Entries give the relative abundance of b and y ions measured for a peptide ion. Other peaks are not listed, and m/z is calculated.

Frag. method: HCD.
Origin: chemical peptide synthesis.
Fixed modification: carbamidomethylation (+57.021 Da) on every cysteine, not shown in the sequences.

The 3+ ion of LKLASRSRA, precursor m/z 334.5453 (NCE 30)
242.19 3 b2
288.66 4 y5^2
324.18 13 y6^2
333.19 2 y3
380.72 100 y7^2
444.77 78 y8^2
576.32 2 y5
647.36 2 y6

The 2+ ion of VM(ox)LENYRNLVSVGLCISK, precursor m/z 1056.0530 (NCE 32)
147.11 34 y1
234.14 88 y2
247.11 40 b2
347.23 57 y3
360.20 12 b3
507.26 83 y4
575.29 16 b9^2
620.34 21 y5
624.82 10 b10^2
668.34 12 b11^2
677.37 100 y6
746.38 21 b13^2
776.43 22 y7
811.94 24 y14^2
863.47 62 y8
876.46 10 y15^2
962.53 16 y9
1006.52 14 y17^2
1149.57 19 b9
1248.64 57 b10
1434.74 34 b12
1491.76 25 b13
1604.85 22 b14

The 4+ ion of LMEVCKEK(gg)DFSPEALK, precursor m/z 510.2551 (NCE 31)
147.11 16 y1
245.13 22 b2
260.20 8 y2
279.17 52 y5^2
322.68 5 y6^2
331.23 20 y3
374.17 12 b3
460.28 14 y4
522.59 1 y12^3
555.62 4 y13^3
557.33 100 y5
574.80 3 y9^2
598.63 1 y14^3
624.29 3 b9^2
631.30 2 b15^3
633.27 1 b5
642.31 7 y15^3
644.36 23 y6
703.37 9 y11^2
741.34 2 b11^2
783.39 31 y12^2
791.43 12 y7
832.92 28 y13^2
890.41 2 b7
897.44 10 y14^2
906.46 9 y8
1277.64 1 y10

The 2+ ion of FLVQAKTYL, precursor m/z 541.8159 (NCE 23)
132.10 18 y1
261.16 100 b2
295.17 10 y2
360.23 21 b3
362.21 2 y6^2
394.74 2 b7^2
396.21 3 y3
411.74 47 y7^2
468.28 5 y8^2
476.27 6 b8^2
488.29 7 b4
524.31 12 y4
559.32 5 b5
595.34 32 y5
687.42 3 b6
723.40 58 y6
788.47 15 b7
822.47 99 y7
935.56 7 y8
951.53 16 b8